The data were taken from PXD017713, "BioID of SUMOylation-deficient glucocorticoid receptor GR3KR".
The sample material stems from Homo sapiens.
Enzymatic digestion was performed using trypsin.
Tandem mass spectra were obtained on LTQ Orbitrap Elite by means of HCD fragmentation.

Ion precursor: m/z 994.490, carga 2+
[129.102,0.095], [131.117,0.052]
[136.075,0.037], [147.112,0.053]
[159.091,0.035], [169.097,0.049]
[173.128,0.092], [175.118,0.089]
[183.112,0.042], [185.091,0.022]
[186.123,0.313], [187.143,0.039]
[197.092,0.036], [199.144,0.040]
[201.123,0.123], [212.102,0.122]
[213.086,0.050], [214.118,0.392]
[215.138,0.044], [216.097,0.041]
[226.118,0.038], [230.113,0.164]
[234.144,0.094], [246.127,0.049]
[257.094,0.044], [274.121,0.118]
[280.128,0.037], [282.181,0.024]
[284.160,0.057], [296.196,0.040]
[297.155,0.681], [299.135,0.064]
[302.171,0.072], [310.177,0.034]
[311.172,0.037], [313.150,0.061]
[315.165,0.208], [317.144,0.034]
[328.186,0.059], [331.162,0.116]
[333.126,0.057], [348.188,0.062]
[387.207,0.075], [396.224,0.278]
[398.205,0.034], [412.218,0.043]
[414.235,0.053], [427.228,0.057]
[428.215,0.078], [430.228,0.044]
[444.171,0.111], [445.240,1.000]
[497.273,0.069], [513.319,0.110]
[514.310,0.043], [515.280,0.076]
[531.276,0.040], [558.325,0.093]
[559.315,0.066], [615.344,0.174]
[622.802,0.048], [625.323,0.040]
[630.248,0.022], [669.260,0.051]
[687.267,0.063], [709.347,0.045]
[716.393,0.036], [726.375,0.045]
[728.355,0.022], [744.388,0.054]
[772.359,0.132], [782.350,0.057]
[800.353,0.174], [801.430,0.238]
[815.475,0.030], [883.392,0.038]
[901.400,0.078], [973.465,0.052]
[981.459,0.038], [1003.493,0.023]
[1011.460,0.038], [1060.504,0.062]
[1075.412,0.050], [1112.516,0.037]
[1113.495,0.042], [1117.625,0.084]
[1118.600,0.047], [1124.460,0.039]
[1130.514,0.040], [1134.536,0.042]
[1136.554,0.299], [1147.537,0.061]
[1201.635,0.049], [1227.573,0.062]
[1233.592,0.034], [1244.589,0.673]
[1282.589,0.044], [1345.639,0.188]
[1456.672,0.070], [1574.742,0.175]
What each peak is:
129.102 y(1)-H2O
147.112 y(1)
159.091 imm W
173.128 internal VT-CO
183.112 internal VT-H2O
185.091 internal PS
186.123 a(2)
197.092 b(2)-NH3
201.123 internal VT
212.102 internal PN
214.118 b(2)
230.113 internal TQ
234.144 y(2)
284.160 internal TVT-H2O
297.155 b(3)-H2O
299.135 internal PNS
302.171 internal TVT
315.165 b(3)
331.162 y(3)-NH3
348.188 y(3)
396.224 b(4)-H2O
412.218 internal LPNS
414.235 b(4)
427.228 y(4)-H2O
428.215 y(4)-NH3
430.228 internal TVTQ
444.171 internal PSSGD
445.240 y(4)
497.273 b(5)-H2O
515.280 b(5)
558.325 y(5)
615.344 y(6)
622.802 y(12) 2+
625.323 b(6)-H2O
630.248 internal PSSGDW
716.393 a(7)
726.375 b(7)-H2O
744.388 b(7)
801.430 y(7)
973.465 y(9)
1060.504 y(10)
1130.514 y(11)-NH3
1147.537 y(11)
1227.573 y(12)-NH3
1244.589 y(12)
1345.639 y(13)
1456.672 y(14)-NH3
1574.742 y(15)
Call: NVTVTQTPSSGDWGLPNSK
Chance of being right: 0.99
Mods: none
Formula: C85H134N24O31
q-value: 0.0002
Protein match: Nuclear receptor coactivator 3 (NCOA3, Q9Y6Q9)
Protein positions: 908-926
Measured neutral mass: 1986.965 Da